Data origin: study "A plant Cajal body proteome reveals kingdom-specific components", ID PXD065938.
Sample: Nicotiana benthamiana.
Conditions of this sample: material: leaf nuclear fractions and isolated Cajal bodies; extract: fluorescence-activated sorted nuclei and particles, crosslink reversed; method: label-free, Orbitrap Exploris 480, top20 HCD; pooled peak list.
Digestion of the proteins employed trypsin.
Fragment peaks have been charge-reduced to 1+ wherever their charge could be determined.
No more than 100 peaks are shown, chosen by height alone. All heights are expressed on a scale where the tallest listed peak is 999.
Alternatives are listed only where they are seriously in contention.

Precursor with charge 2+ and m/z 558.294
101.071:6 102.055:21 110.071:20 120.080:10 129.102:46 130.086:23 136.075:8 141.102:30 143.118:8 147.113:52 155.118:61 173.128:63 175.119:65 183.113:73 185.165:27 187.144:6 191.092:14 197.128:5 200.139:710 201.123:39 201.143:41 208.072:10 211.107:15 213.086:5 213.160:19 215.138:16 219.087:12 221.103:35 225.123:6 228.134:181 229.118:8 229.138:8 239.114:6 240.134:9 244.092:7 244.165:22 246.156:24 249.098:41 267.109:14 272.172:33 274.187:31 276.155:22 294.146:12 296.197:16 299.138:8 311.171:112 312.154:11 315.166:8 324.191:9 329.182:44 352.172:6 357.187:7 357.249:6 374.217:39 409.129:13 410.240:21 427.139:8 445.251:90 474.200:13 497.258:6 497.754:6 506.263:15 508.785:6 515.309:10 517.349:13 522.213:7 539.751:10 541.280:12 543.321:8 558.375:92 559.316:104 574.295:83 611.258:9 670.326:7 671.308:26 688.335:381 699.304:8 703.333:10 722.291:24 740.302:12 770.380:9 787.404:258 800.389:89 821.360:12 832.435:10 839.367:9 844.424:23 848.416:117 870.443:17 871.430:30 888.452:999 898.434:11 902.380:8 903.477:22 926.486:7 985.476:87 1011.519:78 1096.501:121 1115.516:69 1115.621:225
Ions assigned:
- 175.119: y1 +R
- 246.156: y2 +A
- 374.217: y3 +Q
- 445.251: y4 +A
- 574.295: y5 +E
- 688.335: y6 +N
- 787.404: y7 +V
- 888.452: y8 +T
- 228.134: b2 +NI
- 329.182: b3 +T
- 357.187: y3-NH3
- 670.326: y6-H2O
- 671.308: y6-NH3
- 770.380: y7-NH3
- 871.430: y8-NH3
- 211.107: b2-NH3
- 311.171: b3-H2O
- 312.154: b3-NH3
- 410.240: b4-H2O
- 200.139: a2
- 173.128: int(TV-CO)
- 183.113: int(TV-H2O)
- 187.144: int(IT-CO)
- 197.128: int(IT-H2O)
- 201.123: int(TV)
- 215.138: int(IT)
- 244.092: int(NE)
- 315.166: int(TVN)
- 101.071: imm. Q
- 102.055: imm. E
- 201.143: a2 isotope
- 229.138: b2 isotope
Call: NITVNEAQAR
P(correct): 99%
PTMs: none; Calculated mass: 1114.5731 Da; Backbone bonds with an ion: 8 of 9; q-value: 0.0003; Precursor neutral mass: 1114.573 Da; Order not shown by the fragments: N1-I2